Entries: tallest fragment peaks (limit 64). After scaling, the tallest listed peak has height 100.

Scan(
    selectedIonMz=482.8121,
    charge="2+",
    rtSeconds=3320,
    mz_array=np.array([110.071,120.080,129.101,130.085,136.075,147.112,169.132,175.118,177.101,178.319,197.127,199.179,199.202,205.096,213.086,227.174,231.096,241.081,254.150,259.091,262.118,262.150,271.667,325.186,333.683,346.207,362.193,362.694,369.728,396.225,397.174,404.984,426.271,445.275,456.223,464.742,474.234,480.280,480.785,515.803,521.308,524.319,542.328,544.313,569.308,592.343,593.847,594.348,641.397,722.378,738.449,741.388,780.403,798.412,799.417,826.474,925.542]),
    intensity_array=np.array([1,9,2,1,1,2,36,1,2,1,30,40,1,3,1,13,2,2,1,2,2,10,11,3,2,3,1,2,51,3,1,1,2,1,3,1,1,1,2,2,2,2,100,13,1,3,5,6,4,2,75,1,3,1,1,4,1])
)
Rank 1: LLPVPVGAAK, near certain, 99%
Mods: none | Chemical formula: C46H81N11O11 | Bond coverage: 7 of 9 | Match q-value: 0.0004 | Neutral mass: 963.610 Da | Stretches of unproven order: G7-A9
Fragment ions:
y1-H2O	129.101
y1-NH3	130.085
y1	147.112
internal PV-CO	169.132
internal PV	197.127
a2	199.179
b2	227.174
internal PVG	254.150
y6^2	271.667
internal PVGA	325.186
y4	346.207
y8^2	369.728
internal PVGAA	396.225
y9^2	426.271
y5	445.275
internal PVPVGA	521.308
y6	542.328
y7	641.397
y8	738.449

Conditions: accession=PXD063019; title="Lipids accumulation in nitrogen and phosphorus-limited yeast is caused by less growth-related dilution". The study covers Yarrowia lipolytica and Rhodotorula toruloides. Sample conditions: strain: IFO0880; material: cells; method: label-free data-dependent acquisition, Orbitrap Fusion Lumos. Proteins were cut into peptides with trypsin. Precursors were fragmented using HCD.